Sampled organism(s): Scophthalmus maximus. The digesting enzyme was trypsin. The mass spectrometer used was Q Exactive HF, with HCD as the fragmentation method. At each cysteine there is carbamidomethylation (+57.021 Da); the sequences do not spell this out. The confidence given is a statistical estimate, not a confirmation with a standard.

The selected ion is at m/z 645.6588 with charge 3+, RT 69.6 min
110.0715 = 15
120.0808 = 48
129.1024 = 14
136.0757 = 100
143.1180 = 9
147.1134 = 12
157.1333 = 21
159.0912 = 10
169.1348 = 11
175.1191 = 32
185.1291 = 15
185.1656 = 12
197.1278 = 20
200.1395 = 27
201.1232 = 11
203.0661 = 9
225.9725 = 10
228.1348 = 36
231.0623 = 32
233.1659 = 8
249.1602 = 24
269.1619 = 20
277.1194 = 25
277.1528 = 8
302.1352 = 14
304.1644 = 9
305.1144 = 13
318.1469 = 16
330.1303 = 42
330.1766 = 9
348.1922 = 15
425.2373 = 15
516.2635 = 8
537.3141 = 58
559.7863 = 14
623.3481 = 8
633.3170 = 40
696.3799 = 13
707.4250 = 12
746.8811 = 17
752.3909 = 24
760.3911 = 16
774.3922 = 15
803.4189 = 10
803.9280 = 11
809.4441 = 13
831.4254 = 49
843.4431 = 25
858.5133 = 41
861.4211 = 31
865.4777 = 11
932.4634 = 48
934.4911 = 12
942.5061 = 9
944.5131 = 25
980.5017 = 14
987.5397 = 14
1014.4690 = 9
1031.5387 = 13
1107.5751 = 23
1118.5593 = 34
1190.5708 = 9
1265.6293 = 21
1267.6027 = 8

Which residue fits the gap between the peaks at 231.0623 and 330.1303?
The residue mass of valine (V) is 99.0684, which matches the gap of 99.0680.

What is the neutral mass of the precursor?
1933.955 Da. Working: subtract the proton mass 1.00728 from the m/z, then multiply by 3.

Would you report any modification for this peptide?
Modifications to report: none.

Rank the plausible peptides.
DDVINIFSVASGHLYER
Confidence: secure, 99%
Also possible: n/a

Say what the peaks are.
| m/z | ion |
|---|---|
| 175.1191 | y1+ |
| 304.1644 | y2+ |
| 774.3922 | y6+ |
| 861.4211 | y7+ |
| 932.4634 | y8+ |
| 1031.5387 | y9+ |
| 516.2635 | y9++ |
| 1118.5593 | y10+ |
| 559.7863 | y10++ |
| 1265.6293 | y11+ |
| 633.3170 | y11++ |
| 746.8811 | y13++ |
| 803.4189 | y14++ |
| 231.0623 | b2+ |
| 330.1303 | b3+ |
| 203.0661 | a2+ |
| 302.1352 | a3+ |
| 200.1395 | internal IN-CO |
| 228.1348 | internal IN |
| 249.1602 | internal LY-CO |
| 277.1528 | internal LY |
| 348.1922 | internal IFS |
| 110.0715 | Imm-H |
| 120.0808 | Imm-F |
| 136.0757 | Imm-Y |
| 803.9280 | y14++ isotope |

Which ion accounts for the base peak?
At m/z 136.0757 the ion is Imm-Y, which denotes the immonium ion of tyrosine.

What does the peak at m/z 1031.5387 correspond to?
The ion at m/z 1031.5387 is y9+, corresponding to the last 9 residues (VASGHLYER), charge 1+.

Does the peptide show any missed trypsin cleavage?
Missed cleavages: none.